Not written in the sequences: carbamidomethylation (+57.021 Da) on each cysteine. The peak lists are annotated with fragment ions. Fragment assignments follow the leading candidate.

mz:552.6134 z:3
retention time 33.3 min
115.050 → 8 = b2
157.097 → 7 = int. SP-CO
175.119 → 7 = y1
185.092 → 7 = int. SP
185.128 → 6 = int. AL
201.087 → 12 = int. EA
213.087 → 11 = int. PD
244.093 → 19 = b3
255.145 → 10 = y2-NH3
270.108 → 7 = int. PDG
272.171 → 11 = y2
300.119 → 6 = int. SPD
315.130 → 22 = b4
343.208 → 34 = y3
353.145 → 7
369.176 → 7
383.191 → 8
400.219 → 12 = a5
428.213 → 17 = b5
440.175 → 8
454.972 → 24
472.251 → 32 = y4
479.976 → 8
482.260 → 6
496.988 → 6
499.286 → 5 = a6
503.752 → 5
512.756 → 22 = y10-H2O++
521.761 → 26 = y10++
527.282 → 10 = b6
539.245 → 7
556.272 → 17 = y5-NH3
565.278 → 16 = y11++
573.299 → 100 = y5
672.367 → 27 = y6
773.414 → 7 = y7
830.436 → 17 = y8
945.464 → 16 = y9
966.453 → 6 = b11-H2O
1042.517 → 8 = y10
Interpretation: GGEALVSPDGTVTEAPR [very strong, 99%]
Modified residues: none; Calculated monoisotopic mass: 1654.8162 Da; Protein match: Adenosylhomocysteinase 3 (AHCYL2, Q96HN2); Measured neutral mass: 1654.818 Da

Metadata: organism=Homo sapiens. Fragment ions were generated by HCD.